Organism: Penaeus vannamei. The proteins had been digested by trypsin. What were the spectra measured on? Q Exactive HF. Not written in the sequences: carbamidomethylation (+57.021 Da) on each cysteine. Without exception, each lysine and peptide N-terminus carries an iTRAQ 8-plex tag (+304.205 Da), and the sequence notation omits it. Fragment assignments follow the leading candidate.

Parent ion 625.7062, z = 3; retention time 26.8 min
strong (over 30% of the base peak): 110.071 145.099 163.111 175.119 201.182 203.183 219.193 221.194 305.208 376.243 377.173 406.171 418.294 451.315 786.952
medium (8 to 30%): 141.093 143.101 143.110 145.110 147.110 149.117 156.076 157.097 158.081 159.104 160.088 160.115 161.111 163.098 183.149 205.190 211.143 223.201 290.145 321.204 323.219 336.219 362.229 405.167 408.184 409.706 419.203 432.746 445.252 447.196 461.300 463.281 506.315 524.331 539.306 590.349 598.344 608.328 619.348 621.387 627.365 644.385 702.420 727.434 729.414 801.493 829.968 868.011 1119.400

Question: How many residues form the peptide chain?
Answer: Residues: 12.

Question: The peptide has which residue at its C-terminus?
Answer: K, that is, lysine.

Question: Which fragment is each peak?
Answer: immonium H 110.07, b1+ 418.29, b5++ 432.75, y1+ 451.32, y7++ 506.32, y4+ 702.42, b4+ 727.43, y11++ 729.41, y5+ 801.49

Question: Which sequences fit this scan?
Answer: IPPDHPLVGGHK (prob. 99%)